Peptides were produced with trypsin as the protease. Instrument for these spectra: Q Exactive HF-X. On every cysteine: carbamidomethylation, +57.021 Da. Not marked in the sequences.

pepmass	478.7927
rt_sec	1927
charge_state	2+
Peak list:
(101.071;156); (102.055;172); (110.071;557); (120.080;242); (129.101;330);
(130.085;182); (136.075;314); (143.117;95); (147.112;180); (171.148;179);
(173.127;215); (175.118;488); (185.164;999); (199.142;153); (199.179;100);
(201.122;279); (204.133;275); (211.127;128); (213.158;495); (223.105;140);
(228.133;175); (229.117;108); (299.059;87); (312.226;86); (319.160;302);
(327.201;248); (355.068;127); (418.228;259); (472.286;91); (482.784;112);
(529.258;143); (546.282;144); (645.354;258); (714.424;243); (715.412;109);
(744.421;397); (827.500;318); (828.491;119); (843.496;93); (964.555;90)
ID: LVVVQVN(deam)GK
P(correct): 0.99
Modified residues: deamidation on N7
Formula: C43H77N11O13
Error: +0.6 ppm
Matched intensity: 55%
Bonds covered: 8 of 8
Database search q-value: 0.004
Residues the ladder does not order: none
Assignments: 185.164 a2; 213.158 b2; 744.421 y7; 129.101 y1-H2O; 319.160 y3; 204.133 y2; 418.228 y4; 645.354 y6; 327.201 internal VVQ; 130.085 y1-NH3; 147.112 y1; 171.148 internal VV-CO; 228.133 internal VQ; 101.071 imm. Q; 199.142 internal VV; 546.282 y5; 529.258 y5-NH3; 843.496 y8; 312.226 b3